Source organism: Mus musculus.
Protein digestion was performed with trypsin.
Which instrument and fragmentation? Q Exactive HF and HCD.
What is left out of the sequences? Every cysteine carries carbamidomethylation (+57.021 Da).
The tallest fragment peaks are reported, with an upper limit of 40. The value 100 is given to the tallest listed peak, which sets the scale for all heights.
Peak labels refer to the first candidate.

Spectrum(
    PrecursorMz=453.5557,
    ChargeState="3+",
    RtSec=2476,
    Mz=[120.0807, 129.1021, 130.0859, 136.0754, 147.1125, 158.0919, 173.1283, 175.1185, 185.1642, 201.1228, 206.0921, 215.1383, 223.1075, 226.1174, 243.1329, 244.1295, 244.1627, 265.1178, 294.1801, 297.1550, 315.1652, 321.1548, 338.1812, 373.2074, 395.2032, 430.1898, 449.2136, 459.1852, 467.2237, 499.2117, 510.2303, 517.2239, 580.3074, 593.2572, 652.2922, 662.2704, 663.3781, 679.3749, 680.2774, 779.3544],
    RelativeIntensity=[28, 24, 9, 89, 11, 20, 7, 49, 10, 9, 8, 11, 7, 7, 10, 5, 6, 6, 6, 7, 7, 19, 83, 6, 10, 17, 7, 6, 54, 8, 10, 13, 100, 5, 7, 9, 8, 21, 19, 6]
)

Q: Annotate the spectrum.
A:
175.12 y(1) +R
338.18 y(2) +Y
467.22 y(3) +E
580.31 y(4) +L
679.37 y(5) +V
244.13 b(2) +DK
315.17 b(3) +A
430.19 b(4) +D
517.22 b(5) +S
779.35 b(7) +YV
158.09 y(1)-NH3
321.15 y(2)-NH3
449.21 y(3)-H2O
226.12 b(2)-H2O
297.16 b(3)-H2O
499.21 b(5)-H2O
662.27 b(6)-H2O
215.14 LE-CO internal
243.13 LE internal
136.08 Y immonium

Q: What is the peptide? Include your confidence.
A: DKADSYVLEYR
Probability correct: 99%

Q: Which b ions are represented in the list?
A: b2, b3, b4, b5 and b7.

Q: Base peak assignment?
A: The ion observed at m/z 580.3074 is y(4). It represents the last 4 residues (LEYR), charge 1+.